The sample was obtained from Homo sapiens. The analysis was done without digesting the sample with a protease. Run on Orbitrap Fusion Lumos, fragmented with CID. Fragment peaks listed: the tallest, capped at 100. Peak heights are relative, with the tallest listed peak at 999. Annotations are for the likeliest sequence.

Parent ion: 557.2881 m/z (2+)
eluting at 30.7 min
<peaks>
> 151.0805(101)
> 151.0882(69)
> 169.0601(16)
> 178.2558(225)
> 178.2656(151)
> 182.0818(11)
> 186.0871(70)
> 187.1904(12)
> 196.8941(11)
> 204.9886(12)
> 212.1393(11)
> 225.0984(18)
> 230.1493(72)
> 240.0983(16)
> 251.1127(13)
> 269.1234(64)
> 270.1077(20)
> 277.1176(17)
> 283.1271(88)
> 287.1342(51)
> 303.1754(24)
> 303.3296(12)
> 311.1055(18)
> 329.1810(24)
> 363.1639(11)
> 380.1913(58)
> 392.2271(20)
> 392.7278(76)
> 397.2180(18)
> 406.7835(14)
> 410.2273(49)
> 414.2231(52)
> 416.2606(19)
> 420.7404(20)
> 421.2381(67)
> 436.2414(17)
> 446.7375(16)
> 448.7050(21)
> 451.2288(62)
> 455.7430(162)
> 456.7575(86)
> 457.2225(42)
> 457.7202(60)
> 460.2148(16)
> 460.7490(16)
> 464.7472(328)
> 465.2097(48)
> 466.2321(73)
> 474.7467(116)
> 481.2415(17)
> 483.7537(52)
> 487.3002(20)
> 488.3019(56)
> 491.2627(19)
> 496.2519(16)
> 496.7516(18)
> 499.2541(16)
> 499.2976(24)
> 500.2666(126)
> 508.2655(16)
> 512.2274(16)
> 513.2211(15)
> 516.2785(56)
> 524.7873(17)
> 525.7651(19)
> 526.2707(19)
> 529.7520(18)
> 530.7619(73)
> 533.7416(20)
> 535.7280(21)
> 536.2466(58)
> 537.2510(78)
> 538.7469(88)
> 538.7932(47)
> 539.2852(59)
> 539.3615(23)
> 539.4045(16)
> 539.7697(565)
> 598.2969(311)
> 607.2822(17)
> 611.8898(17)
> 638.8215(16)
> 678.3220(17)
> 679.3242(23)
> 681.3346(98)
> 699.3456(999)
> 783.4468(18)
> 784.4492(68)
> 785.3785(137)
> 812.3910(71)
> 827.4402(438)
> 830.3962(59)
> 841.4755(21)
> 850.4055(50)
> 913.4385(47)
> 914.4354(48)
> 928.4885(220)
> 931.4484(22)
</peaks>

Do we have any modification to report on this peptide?
No modification to report.

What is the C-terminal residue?
The residue is phenylalanine (F).

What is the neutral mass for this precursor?
From (m/z − 1.00728) × 2 we get 1112.562 Da.

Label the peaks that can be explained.
y3 +REF (451.2288), y4 +F (598.2969), y5 +T (699.3456), y6 +K (827.4402), y6 2+ (414.2231), y7 +T (928.4885), y7 2+ (464.7472), y8 2+ +A (500.2666), b2 +NA (186.0871), b3 +T (287.1342), b5 +KT (516.2785), b7 2+ +FR (410.2273), b8 2+ +E (474.7467), y2-H2O (277.1176), y5-H2O (681.3346), y7-H2O 2+ (455.7430), y8-H2O 2+ (491.2627), b2-NH3 (169.0601), b3-H2O (269.1234), b3-NH3 (270.1077), b4-H2O (397.2180), b5-NH3 (499.2541), b8-NH3 2+ (466.2321), internal-TK-H2O (212.1393), internal-TK (230.1493)

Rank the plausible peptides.
1. NATKTFREF | firm

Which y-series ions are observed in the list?
y3, y4, y5, y6, y7 and y8.